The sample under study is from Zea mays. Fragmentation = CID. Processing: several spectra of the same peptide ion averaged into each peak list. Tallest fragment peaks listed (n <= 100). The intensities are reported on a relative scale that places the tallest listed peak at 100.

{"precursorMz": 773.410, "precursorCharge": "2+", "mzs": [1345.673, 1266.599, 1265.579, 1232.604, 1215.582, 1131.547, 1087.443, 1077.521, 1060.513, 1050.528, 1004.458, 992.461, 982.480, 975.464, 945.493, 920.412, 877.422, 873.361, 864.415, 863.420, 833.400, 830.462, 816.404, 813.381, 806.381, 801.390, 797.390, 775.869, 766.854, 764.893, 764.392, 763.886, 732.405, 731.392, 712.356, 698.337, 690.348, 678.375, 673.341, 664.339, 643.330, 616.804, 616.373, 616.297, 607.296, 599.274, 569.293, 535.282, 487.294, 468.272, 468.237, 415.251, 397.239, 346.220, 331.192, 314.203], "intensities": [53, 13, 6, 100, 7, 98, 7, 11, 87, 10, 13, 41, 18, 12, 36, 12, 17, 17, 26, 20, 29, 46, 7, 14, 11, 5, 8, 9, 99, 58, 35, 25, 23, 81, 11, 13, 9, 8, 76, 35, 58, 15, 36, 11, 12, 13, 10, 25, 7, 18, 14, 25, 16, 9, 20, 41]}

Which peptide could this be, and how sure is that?
TVLTADDVDSALGLR
Assignment confidence: 0.99

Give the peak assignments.
- 314.203: b3
- 397.239: b4-H2O
- 415.251: b4
- 468.272: b5-H2O
- 616.373: y6
- 616.804: y12++
- 664.339: y13-H2O++
- 673.341: y13++
- 698.337: b7-H2O
- 731.392: y7
- 732.405: y7 M+1
- 764.392: prec-H2O++
- 764.893: prec-NH3++
- 797.390: b8-H2O
- 830.462: y8
- 945.493: y9
- 1060.513: y10
- 1131.547: y11
- 1215.582: y12-NH3
- 1232.604: y12
- 1345.673: y13